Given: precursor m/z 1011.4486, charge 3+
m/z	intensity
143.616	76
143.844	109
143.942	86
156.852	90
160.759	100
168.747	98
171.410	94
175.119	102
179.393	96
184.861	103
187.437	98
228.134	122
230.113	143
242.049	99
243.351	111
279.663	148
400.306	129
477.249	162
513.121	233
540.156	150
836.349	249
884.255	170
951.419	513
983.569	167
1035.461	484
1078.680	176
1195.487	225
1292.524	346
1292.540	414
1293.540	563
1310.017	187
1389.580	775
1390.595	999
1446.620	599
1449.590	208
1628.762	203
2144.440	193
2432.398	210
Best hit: GAINMGDAFSPAPAGTQGPPPMMGMNMNNR
Confidence: 0.60
Precursor neutral mass: 3031.324 Da
Peak labels: 175.119 = y1 +R, 836.349 = y7, 1195.487 = y10 +PMM, 1292.540 = y11 +P, 1389.580 = y12 +P, 1446.620 = y13 +G, 230.113 = int. AGT, 1293.540 = y11 13C

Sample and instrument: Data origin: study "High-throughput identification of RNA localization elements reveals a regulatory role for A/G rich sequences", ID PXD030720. Sample from Mus musculus. Sample details: material: RNA pull-down eluate from differentiated neuronal cell lysate; extract: desthiobiotinylated RNA affinity purification. Digestion of the proteins employed trypsin. These spectra were measured on Q Exactive HF. Fragment peaks have been charge-reduced to 1+ wherever their charge could be determined.